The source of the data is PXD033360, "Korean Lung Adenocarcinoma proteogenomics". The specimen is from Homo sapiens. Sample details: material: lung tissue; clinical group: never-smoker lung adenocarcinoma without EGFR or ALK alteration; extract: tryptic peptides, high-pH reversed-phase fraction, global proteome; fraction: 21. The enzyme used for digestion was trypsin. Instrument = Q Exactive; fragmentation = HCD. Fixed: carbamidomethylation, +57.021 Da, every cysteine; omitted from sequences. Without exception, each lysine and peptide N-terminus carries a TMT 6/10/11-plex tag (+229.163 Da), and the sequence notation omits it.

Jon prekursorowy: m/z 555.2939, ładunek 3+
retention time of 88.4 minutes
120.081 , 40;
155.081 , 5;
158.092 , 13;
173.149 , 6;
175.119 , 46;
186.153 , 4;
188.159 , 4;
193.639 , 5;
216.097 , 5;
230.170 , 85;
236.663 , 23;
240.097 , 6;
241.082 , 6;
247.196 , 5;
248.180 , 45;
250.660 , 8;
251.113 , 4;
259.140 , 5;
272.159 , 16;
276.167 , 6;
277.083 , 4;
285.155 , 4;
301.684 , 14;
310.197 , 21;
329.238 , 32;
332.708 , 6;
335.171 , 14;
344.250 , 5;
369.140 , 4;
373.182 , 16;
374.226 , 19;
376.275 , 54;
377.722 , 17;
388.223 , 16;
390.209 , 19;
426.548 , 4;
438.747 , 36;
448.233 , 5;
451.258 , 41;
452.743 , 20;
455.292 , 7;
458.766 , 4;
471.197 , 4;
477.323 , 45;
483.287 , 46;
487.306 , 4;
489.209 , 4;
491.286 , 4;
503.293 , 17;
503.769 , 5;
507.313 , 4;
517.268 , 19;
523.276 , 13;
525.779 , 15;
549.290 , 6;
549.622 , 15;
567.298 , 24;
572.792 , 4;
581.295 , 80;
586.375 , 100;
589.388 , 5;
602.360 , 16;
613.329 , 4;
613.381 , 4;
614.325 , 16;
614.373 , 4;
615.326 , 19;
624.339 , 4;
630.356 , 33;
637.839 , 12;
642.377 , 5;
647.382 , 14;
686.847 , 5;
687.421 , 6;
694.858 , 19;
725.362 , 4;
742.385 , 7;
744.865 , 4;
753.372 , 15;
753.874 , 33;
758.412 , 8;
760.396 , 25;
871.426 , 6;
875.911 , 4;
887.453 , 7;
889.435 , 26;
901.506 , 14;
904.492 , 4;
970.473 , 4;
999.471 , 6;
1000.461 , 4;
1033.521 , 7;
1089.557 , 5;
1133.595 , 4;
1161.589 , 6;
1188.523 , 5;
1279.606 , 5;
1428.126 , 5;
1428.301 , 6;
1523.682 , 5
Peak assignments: whole tag 230.170, b7^2+ 581.295, b2-NH3 483.287, y1 175.119, F immonium 120.081, b3-NH3 630.356, y7 889.435, y6 760.396, b5^2+ 452.743, b9^2+ 694.858, b6^2+ 517.268, y3 390.209, y4 503.293, y3-NH3 373.182, y5-NH3 614.325, b4^2+ 388.223, parent-NH3^3+ 549.622, b3 647.382, y1-NH3 158.092, b8^2+ 637.839, b2^2+ 250.660, b4-NH3 758.412, b5-NH3 887.453, y6-H2O 742.385, b6 1033.521, b7 1161.589, parent-H2O^3+ 549.290, y7-H2O 871.426, y2 276.167, y2-NH3 259.140, b1^2+ 193.639, b5 904.492, y8-NH3 1000.461, a7 1133.595
Likeliest peptide: RNFQEEQINTR (near certain, 99%)
Formula: C67[13C]4H115N22[15N]O23; Mass error: -2.5 ppm; Share of listed intensity explained: 44%; Cleavages seen: 10 of 10; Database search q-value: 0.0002; Protein match: DnaJ homolog subfamily C member 10 (DNAJC10, Q8IXB1); Location: 756-766; Organism: Homo sapiens; Observed mass: 1662.860 Da